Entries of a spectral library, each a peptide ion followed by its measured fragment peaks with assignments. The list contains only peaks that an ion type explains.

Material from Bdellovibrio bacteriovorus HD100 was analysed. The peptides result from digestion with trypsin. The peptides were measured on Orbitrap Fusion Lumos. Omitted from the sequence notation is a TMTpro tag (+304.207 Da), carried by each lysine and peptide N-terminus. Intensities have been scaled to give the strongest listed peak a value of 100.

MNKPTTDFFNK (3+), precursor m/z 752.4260
305.214 91 cleaved tag
436.255 58 b1
451.319 100 y1
491.804 73 b3^2
550.297 30 b2
565.361 75 y2
590.855 22 b5^2
698.889 90 b7^2
712.432 69 y3
772.425 21 b8^2
859.500 62 y4
974.526 23 y5
982.599 35 b3
1273.672 68 y8
1274.678 93 y8 13C
How sure: very strong

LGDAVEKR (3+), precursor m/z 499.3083
304.214 52 y2^2
418.299 62 b1
453.788 100 y5^2
590.345 67 b3
661.385 55 b4
760.454 19 b5
How sure: strong

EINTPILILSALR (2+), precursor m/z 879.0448
175.119 25 y1
434.257 100 b1
547.339 28 b2
661.380 22 b3
734.441 14 a4
762.428 43 b4
870.042 20 p-H2O^2
870.540 26 p-NH3^2
972.571 33 b6
995.662 78 y9
1085.651 38 b7
1096.706 26 y10
1198.733 21 b8
1210.751 52 y11
1311.818 12 b9
1323.836 75 y12
How sure: very strong

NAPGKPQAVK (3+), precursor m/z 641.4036
305.214 24 cleaved tag
419.257 43 b1
451.320 47 y1
462.300 16 a2
490.293 39 b2
538.838 52 b5^2
550.386 14 y2
587.382 11 internal PGK
621.426 22 y3
635.729 14 p-NH3^3
651.396 18 b7^2
686.912 22 b8^2
716.959 33 y8^2
736.447 13 b9^2
749.484 6 y4
752.478 17 y9^2
846.535 100 y5
1076.664 12 b5
How sure: very strong